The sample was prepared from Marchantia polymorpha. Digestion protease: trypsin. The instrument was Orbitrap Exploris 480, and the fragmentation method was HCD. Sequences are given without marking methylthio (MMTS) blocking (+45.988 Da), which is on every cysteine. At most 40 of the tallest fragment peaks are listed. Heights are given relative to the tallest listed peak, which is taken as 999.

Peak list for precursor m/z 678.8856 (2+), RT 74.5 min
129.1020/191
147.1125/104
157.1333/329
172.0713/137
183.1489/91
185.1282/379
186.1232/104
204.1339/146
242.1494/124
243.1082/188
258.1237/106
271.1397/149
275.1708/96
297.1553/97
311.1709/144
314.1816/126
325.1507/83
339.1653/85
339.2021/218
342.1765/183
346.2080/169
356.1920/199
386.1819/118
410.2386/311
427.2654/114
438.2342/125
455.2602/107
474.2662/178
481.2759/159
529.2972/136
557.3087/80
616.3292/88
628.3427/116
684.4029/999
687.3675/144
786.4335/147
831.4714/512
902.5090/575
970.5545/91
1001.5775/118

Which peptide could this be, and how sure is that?
LAGNVAFPIQAAGK [0.99]

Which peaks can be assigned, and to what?
129.1020 y1-H2O | 147.1125 y1 | 157.1333 a2 | 172.0713 internal GN | 185.1282 b2 | 186.1232 y2-H2O | 204.1339 y2 | 242.1494 b3 | 243.1082 internal AGN | 271.1397 internal GNV | 275.1708 y3 | 339.1653 b4-NH3 | 339.2021 internal PIQ | 342.1765 internal AGNV | 346.2080 y4 | 356.1920 b4 | 410.2386 internal PIQA | 427.2654 a5 | 438.2342 b5-NH3 | 455.2602 b5 | 474.2662 y5 | 481.2759 internal PIQAA | 684.4029 y7 | 831.4714 y8 | 902.5090 y9 | 1001.5775 y10

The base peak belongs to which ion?
Peak m/z 684.4029 -> y7: the last 7 residues (PIQAAGK), charge 1+.

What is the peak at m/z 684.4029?
The peak at m/z 684.4029 belongs to y7, i.e. the last 7 residues (PIQAAGK), charge 1+.